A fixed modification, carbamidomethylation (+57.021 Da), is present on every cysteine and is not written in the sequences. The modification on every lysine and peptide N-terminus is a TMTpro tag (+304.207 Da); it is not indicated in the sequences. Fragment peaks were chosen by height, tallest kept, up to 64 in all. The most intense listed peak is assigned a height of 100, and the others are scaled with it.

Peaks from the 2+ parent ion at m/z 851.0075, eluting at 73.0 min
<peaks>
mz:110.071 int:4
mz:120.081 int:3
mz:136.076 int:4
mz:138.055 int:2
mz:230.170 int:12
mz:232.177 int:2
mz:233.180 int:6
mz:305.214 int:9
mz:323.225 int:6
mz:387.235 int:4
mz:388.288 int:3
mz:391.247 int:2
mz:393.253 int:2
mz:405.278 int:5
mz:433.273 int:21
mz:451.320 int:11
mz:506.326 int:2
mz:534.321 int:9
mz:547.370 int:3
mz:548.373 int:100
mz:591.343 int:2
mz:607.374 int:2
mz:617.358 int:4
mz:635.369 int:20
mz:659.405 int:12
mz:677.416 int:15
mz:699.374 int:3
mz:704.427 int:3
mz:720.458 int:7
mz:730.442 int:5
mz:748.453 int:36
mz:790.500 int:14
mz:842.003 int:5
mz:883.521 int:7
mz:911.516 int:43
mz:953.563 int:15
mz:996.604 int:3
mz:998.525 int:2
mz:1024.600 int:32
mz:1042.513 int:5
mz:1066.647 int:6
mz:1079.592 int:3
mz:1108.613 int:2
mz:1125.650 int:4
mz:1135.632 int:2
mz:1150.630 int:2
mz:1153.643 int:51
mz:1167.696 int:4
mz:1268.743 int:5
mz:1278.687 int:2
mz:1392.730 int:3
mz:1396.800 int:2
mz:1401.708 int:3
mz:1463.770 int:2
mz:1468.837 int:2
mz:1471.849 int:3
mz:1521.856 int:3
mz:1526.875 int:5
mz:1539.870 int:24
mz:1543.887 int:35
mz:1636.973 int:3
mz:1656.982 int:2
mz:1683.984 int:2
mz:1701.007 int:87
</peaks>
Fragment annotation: y1 = 451.320; y2 = 548.373; y3 = 677.416; y4 = 790.500; y5 = 953.563; y6 = 1066.647; y7 = 1167.696; y8 = 1268.743; b1 = 433.273; b2 = 534.321; b3 = 635.369; b4 = 748.453; b5 = 911.516; b6 = 1024.600; b7 = 1153.643; y3-H2O = 659.405; b3-H2O = 617.358; b4-H2O = 730.442; b7-H2O = 1135.632; a1 = 405.278; a2 = 506.326; a3 = 607.374; a4 = 720.458; a5 = 883.521; a6 = 996.604; a7 = 1125.650; prec-H2O++ = 842.003; prec = 1701.007; imm Y = 136.076; cleaved tag = 305.214
Top candidate: QTTLYLEPK
Posterior probability: 99%
Alternative assignments: none
Modifications: only the fixed ones | Calculated monoisotopic mass: 1700.0006 Da | Bond coverage: 8 of 8 | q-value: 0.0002 | Protein: Protein piccolo (Pclo, Q9JKS6) | Taxon: Rattus norvegicus | Precursor neutral mass: 1700.000 Da

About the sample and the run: The origin of the sample is Rattus norvegicus. Conditions of this sample: material: hippocampus; time: young adult (8 weeks old at start); tmt mix: ethanol gavage and water gavage rats; fraction: 7. Digestion enzyme: trypsin. Acquisition was done on Q Exactive HF.